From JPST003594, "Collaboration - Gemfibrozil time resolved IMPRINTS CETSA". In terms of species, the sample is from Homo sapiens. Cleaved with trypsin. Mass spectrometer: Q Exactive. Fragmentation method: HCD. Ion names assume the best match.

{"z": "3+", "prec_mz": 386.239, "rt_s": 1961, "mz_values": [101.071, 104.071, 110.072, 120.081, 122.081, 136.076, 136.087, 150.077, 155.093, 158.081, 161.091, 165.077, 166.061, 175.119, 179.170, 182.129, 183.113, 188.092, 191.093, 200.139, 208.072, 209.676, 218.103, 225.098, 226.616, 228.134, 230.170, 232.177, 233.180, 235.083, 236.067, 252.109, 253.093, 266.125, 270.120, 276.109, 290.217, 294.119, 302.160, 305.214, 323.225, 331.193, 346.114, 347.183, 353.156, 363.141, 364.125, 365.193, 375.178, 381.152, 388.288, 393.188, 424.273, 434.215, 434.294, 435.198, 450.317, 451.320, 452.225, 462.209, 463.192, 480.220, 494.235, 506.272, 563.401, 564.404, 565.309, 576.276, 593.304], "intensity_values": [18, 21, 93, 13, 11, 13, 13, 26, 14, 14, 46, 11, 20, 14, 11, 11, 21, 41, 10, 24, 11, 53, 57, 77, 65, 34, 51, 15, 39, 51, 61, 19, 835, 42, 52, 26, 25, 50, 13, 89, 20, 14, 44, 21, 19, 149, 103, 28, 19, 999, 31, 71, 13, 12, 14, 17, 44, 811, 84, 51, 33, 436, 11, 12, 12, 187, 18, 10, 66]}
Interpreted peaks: 451.32 = y1 +K[+304.2071]; 564.40 = y2 +I; 253.09 = b2 +DH; 381.15 = b3 +Q; 480.22 = b4 +V; 593.30 = b5 +L; 434.29 = y1-NH3; 235.08 = b2-H2O; 363.14 = b3-H2O; 364.13 = b3-NH3; 462.21 = b4-H2O; 463.19 = b4-NH3; 576.28 = b5-NH3; 225.10 = a2; 353.16 = a3; 452.23 = a4; 565.31 = a5; 200.14 = internal-QV-CO; 228.13 = internal-QV; 266.13 = internal-HQ; 365.19 = internal-HQV; 101.07 = imm(Q); 110.07 = imm(H); 305.21 = tag ion
Match: DHQVLIK[+304.2071] (98%)
Matched intensity: 78% | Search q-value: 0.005 | Neutral mass: 1155.695 Da | Order not shown by the fragments: D1-H2